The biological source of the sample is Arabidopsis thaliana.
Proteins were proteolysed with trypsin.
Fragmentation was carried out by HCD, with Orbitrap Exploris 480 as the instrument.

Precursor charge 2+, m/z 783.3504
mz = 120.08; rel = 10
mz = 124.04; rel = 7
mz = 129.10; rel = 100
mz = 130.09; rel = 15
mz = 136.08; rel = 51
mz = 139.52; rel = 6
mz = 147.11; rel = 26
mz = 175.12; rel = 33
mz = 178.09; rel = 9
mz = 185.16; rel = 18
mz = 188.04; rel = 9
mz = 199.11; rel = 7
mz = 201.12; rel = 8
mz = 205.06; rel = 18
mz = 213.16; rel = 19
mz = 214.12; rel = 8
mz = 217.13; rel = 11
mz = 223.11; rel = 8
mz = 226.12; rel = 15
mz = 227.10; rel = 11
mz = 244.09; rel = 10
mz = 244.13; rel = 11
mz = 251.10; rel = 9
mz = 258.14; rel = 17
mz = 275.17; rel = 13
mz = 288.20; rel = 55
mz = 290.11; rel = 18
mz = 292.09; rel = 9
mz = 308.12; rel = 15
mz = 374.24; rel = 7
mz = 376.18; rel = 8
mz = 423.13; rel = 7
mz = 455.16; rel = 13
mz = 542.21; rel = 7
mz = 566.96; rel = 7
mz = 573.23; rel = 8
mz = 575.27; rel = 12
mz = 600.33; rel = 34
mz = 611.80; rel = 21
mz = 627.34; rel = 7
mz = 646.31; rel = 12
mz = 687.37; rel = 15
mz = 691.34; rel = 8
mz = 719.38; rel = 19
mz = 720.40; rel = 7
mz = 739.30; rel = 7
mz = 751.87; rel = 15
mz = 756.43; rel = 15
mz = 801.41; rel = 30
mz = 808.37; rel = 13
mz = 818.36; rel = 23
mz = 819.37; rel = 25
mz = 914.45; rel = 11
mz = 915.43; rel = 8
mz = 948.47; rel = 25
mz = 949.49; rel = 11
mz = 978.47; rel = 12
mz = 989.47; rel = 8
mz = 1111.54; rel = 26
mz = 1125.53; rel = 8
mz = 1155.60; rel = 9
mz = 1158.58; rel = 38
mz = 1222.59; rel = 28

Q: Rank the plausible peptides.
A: YSGM[+15.9949]YFNSPEVQK 99%

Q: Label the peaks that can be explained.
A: 120.08 = Imm-F | 129.10 = y1-H2O | 130.09 = y1-NH3 | 136.08 = Imm-Y | 147.11 = y1 | 223.11 = a2 | 251.10 = b2 | 258.14 = y2-NH3 | 275.17 = y2 | 290.11 = b3-H2O | 292.09 = internal SGM[+15.9949] | 308.12 = b3 | 374.24 = y3 | 455.16 = b4 | 600.33 = y5 | 687.37 = y6 | 801.41 = y7 | 948.47 = y8 | 1111.54 = y9